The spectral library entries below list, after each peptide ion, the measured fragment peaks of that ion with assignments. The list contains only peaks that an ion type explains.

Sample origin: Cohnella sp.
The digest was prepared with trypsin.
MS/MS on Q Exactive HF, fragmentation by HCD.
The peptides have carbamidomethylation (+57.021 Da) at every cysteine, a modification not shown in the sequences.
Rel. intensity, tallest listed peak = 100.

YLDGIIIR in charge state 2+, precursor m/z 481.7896
136.0760 (100%) "Imm-Y"
143.1182 (2%) "internal GI-CO"
158.0931 (2%) "y1-NH3+"
171.1133 (2%) "internal GI"
175.1197 (14%) "y1+"
249.1601 (71%) "a2+"
271.1772 (3%) "y2-NH3+"
277.1548 (11%) "b2+"
284.1972 (2%) "internal GII"
286.1400 (5%) "internal LDG"
288.2040 (3%) "y2+"
392.1831 (2%) "b3+"
399.2268 (3%) "internal LDGI"
401.2878 (11%) "y3+"
449.2010 (2%) "b4+"
514.3724 (3%) "y4+"
571.3937 (32%) "y5+"
686.4203 (94%) "y6+"
799.5063 (19%) "y7+"
Confidence: 0.99

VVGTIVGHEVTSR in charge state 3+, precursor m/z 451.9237
102.0555 (20%) "Imm-E"
110.0719 (34%) "Imm-H"
158.0932 (7%) "y1-NH3+"
171.1496 (100%) "a2+"
175.1196 (58%) "y1+"
199.1447 (39%) "b2+"
258.1451 (8%) "internal VGT"
262.1503 (15%) "y2+"
363.1981 (8%) "y3+"
364.6883 (16%) "y6++"
393.2004 (17%) "y7++"
442.7362 (37%) "y8++"
462.2717 (7%) "y4+"
499.2751 (16%) "y9++"
569.3042 (20%) "y11-H2O++"
569.7980 (9%) "y11-NH3++"
578.3103 (54%) "y11++"
591.3090 (20%) "y5+"
627.8430 (13%) "y12++"
728.3678 (17%) "y6+"
785.3932 (62%) "y7+"
884.4622 (33%) "y8+"
Confidence: 0.99